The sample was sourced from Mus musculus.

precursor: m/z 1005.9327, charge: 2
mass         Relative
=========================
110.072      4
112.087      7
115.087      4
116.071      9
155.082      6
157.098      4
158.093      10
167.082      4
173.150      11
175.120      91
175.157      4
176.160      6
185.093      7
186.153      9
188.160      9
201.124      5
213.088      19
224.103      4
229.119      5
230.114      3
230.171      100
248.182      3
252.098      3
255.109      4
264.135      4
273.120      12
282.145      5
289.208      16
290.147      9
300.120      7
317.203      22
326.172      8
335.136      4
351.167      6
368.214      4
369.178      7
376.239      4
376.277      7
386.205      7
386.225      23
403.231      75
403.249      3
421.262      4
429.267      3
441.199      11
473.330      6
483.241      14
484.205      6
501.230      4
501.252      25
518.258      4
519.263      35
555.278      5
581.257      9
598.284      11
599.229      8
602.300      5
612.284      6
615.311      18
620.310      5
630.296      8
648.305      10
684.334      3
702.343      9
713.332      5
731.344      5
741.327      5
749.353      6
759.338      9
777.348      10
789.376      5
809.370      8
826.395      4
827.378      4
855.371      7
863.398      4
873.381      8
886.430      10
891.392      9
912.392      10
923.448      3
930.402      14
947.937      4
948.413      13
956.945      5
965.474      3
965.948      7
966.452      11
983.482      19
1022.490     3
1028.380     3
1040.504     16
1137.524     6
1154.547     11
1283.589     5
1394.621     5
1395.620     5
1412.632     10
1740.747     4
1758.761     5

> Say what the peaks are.
  112.087 immonium R-NH3
  155.082 internal-GP
  157.098 internal-PS-CO
  158.093 y1-NH3
  167.082 internal-PS-H2O
  175.120 y1
  185.093 internal-PS
  201.124 internal-DL-CO
  213.088 internal-PD
  229.119 internal-DL
  230.171 cleaved tag
  264.135 internal-PPS-H2O
  273.120 y2-NH3
  282.145 internal-PPS
  289.208 a1
  290.147 y2
  300.120 internal-SPD
  317.203 b1
  326.172 internal-PDL
  369.178 internal-PPSS
  386.205 y3-NH3
  386.225 b2-H3PO4
  403.231 y3
  441.199 internal-PDLD
  483.241 y9-H2O++
  484.205 b2
  501.230 y4-NH3
  501.252 b3-H3PO4
  518.258 y4
  581.257 internal-PPSSPD
  598.284 y5-NH3
  599.229 b3
  615.311 y5
  630.296 b4-H3PO4
  684.334 y6-H2O
  702.343 y6
  759.338 b5-H3PO4
  789.376 y7
  873.381 b6-H3PO4
  886.430 y8
  930.402 b7-H3PO4
  956.945 prec-H3PO4++
  965.474 y9-H2O
  966.452 y9-NH3
  983.482 y9
  1022.490 y10-H2O
  1028.380 b7
  1040.504 y10
  1137.524 y11-NH3
  1154.547 y11
  1283.589 y12
  1394.621 y13-H2O
  1395.620 b12-H3PO4
  1412.632 y13

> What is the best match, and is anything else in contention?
{"[TMT6plex]-SS[Phospho]DEENGPPSSPDLDR": "almost certain"}

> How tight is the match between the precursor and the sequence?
+4.5 ppm, based on a calculated m/z of 1005.9282.

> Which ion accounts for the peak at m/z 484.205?
m/z 484.205 = b2; the first 2 residues (SS), charge 1+.

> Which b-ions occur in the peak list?
b1, b2, b3 and b7.

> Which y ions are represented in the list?
y1, y2, y3, y4, y5, y6, y7, y8, y9, y10, y11, y12 and y13.